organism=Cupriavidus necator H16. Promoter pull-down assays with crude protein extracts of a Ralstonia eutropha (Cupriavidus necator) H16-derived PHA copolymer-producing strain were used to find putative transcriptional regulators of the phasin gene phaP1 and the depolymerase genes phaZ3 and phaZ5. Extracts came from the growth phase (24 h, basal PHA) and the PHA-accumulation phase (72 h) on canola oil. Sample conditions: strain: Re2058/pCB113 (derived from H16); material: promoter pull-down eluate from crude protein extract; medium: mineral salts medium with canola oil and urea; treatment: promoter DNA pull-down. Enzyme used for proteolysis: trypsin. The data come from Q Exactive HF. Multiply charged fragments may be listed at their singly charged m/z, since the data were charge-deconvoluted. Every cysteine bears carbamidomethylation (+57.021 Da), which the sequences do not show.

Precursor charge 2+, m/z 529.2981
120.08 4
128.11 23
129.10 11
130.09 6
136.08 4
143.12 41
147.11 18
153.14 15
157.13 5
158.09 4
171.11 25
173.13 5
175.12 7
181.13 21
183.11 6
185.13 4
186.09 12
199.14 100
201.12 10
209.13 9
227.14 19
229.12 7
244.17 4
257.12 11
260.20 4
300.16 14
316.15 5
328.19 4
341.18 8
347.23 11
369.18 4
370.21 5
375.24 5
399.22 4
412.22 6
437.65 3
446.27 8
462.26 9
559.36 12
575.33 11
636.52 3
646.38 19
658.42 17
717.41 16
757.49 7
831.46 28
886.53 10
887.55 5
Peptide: (ac)-ALNAALDSIK, fair, 80%; else other, speculative, 20%
Precursor neutral mass: 1056.582 Da
Interpreted peaks: 129.10 [y1-H2O]; 130.09 [y1-NH3]; 147.11 [y1]; 157.13 [int AL-CO]; 158.09 [int NA-CO]; 173.13 [int SI-CO]; 183.11 [int SI-H2O]; 185.13 [int AL]; 186.09 [int NA]; 199.14 [a2]; 201.12 [int SI]; 209.13 [b2-H2O]; 227.14 [b2]; 229.12 [int LD]; 257.12 [int NAA]; 260.20 [y2]; 300.16 [int ALD]; 316.15 [int LDS]; 341.18 [b3]; 347.23 [y3]; 412.22 [b4]; 462.26 [y4]; 575.33 [y5]; 646.38 [y6]; 717.41 [y7]; 831.46 [y8]